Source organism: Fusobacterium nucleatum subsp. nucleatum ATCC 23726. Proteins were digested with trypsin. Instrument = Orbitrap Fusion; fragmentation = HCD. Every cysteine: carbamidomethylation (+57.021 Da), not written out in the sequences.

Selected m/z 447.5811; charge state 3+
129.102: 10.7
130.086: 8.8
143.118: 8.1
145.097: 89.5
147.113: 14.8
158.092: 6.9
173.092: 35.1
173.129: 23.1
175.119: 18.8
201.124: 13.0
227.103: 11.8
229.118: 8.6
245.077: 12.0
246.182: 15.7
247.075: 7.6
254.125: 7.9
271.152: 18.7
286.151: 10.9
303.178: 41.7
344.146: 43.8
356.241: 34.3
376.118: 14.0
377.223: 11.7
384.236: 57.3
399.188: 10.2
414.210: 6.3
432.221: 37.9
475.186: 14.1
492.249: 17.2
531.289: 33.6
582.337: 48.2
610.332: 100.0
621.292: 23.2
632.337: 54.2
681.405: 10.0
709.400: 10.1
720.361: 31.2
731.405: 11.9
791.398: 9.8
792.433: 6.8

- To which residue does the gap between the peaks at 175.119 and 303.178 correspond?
  The gap equals 128.059 and corresponds to glutamine (Q), which has a residue mass of 128.059.

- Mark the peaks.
  y1+ +R at 175.12, y2+ +Q at 303.18, y3+ +E at 432.22, y4+ +V at 531.29, y5+ +T at 632.34, y6+ +V at 731.41, b2+ +RN at 271.15, b3+ +I at 384.24, b5+ +PE at 610.33, b6+ +V at 709.40, y1-NH3+ at 158.09, y2-NH3+ at 286.15, y3-H2O+ at 414.21, b2-NH3+ at 254.13, b7-H2O+ at 792.43, a3+ at 356.24, a5+ at 582.34, a6+ at 681.41, internal VT-CO at 173.13, internal VT at 201.12, internal PE at 227.10, internal EV at 229.12

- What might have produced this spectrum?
  * RNIPEVTVEQR: 99%
Probably co-isolated: TAVEDMVK [z=2] - y1+ at 147.11, b2+ at 173.09, y2+ at 246.18, y3+ at 377.22, y4+ at 492.25, y5+ at 621.29, y6+ at 720.36, y7+ at 791.40